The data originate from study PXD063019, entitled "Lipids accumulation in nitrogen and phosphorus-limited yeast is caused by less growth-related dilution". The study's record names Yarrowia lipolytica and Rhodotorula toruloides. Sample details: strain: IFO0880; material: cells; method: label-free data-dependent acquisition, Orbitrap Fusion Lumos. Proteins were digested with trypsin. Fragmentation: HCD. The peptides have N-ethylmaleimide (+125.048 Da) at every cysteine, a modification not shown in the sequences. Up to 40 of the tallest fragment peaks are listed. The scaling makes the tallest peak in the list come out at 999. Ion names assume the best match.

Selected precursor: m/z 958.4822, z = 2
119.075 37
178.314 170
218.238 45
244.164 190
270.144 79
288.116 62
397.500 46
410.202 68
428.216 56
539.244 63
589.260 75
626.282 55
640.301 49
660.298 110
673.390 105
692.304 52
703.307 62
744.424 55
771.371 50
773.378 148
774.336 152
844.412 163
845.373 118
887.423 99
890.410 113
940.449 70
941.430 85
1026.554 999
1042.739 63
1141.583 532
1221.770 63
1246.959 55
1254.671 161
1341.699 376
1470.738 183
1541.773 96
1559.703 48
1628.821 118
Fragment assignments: y2 +PK at 244.16, y6 at 673.39, y7 +A at 744.42, y10 +PNA at 1026.55, y11 +D at 1141.58, y12 +L at 1254.67, y13 +S at 1341.70, y14 +E at 1470.74, y15 +A at 1541.77, y16 +S at 1628.82, b9 at 890.41, b16 at 1559.70, b3-H2O at 270.14, b5-H2O at 428.22
Peptide call: TSVSAESLDPNAATQSLPK, probability 0.99
Mods: none
Molecular formula: C80H134N22O32
Calculated mass: 1914.9535 Da
Bonds covered: 11 of 18
Order taken from the database: T1-V3, P10-A12, T14-S16, P18-K19